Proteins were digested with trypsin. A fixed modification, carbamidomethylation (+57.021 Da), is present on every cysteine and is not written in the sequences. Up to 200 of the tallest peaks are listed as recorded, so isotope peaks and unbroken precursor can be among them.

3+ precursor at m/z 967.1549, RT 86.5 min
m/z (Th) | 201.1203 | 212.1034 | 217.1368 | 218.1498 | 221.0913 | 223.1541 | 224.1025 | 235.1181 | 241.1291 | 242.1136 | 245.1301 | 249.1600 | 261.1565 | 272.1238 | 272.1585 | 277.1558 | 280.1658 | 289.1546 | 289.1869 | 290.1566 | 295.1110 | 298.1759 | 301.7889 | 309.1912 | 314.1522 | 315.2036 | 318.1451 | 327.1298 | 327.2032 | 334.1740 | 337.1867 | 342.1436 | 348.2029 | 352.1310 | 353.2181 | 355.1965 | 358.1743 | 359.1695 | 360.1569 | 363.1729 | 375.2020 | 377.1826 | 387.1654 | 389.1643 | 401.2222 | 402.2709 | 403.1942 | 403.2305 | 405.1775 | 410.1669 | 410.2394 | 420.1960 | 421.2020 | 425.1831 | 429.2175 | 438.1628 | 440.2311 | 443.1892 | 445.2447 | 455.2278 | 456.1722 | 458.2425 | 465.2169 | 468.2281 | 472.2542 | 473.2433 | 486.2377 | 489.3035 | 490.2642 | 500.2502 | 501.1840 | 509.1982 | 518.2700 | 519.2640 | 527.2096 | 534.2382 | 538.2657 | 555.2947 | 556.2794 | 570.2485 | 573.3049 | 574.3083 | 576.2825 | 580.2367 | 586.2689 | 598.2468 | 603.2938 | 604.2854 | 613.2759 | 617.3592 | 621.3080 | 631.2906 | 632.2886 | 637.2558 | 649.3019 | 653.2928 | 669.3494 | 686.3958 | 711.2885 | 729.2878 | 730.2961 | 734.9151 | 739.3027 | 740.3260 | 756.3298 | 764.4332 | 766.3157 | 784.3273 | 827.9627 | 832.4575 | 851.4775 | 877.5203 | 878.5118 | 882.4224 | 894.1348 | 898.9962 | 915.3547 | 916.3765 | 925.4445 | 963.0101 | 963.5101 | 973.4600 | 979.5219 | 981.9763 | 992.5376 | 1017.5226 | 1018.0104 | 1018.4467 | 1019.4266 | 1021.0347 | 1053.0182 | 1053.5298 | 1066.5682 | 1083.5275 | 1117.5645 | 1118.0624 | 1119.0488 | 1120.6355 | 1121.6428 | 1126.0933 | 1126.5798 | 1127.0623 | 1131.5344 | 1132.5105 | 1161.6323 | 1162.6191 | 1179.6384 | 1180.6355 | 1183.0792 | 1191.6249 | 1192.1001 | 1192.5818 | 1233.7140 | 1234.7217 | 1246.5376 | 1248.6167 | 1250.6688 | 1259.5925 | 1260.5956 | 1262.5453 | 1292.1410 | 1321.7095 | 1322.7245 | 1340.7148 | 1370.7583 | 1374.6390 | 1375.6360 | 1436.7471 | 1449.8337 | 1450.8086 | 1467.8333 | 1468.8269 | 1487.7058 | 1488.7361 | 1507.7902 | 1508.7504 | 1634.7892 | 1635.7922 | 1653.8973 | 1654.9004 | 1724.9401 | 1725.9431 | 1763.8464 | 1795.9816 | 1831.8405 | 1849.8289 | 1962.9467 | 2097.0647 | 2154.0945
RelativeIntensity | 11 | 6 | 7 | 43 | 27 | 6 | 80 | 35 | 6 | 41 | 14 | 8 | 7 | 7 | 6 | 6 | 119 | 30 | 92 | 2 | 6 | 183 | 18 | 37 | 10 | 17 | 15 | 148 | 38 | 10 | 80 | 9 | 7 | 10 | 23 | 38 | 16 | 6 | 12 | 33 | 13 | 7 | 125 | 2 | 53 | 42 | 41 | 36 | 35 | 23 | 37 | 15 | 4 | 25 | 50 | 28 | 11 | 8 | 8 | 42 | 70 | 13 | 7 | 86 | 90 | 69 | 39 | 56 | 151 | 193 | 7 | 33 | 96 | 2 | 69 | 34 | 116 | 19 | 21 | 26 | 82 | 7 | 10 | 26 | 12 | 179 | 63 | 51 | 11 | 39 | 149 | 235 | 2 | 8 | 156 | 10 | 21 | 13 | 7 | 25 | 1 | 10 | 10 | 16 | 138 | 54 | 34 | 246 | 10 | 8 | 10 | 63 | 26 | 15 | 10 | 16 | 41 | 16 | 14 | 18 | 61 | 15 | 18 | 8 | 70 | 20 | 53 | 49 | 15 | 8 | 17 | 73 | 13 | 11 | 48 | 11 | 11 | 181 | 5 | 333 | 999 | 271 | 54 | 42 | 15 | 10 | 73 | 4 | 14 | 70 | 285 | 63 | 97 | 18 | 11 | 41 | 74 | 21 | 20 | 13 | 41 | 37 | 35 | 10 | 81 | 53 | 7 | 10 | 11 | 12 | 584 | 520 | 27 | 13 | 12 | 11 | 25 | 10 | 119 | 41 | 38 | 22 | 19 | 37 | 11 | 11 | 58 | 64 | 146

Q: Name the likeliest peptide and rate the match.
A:
1. YGPSLMPGGDEAAWPHIKDIFQSIAAK, 0.99

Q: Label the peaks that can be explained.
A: 1467.8333 = y13+ | 1468.8269 = y13+ isotope | 1126.0933 = y21++ | 631.2906 = b6-H2O+ | 500.2502 = b5-H2O+ | 298.1759 = int PSL | 1120.6355 = y10+ | 649.3019 = b6+ | 490.2642 = a5+ | 621.3080 = a6+ | 327.1298 = int PGGD | 2154.0945 = y20+ | 387.1654 = b4-H2O+ | 280.1658 = int PSL-H2O | 1653.8973 = y14+ | 1233.7140 = y11+ | 518.2700 = b5+ | 289.1869 = y3+ | 1370.7583 = y12+ | 224.1025 = int GPS-H2O | 992.5376 = y9+ | 456.1722 = int PGGDE | 527.2096 = int PGGDEA | 2097.0647 = y19+ | 877.5203 = y8+ | 489.3035 = y5+ | 764.4332 = y7+ | 429.2175 = int PSLM | 1117.5645 = y21-NH3++ | 218.1498 = y2+ | 402.2709 = y4+ | 242.1136 = int GPS | 1654.9004 = y14+ isotope | 617.3592 = y6+ | 355.1965 = int GPSL | 1724.9401 = y15+ | 1795.9816 = y16+ | 405.1775 = b4+ | 221.0913 = b2+ | 1725.9431 = y15+ isotope | 963.0101 = y17++ | 1234.7217 = y11+ isotope | 318.1451 = b3+ | 1183.0792 = y22-NH3++ | 1450.8086 = y13-NH3+ | 201.1203 = y2-NH3+ | 1246.5376 = b13+ | 1118.0624 = y21-NH3++ isotope | 1449.8337 = y13-H2O+ | 348.2029 = int PHI | 377.1826 = a4+ | 272.1238 = int EAA | 212.1034 = int PGG | 272.1585 = y3-NH3+ | 1121.6428 = y10+ isotope | 632.2886 = b6-H2O+ isotope

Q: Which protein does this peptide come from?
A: 6-phosphogluconate dehydrogenase, decarboxylating (SMACR_02832, A0A8S9A005), residues 139 to 165.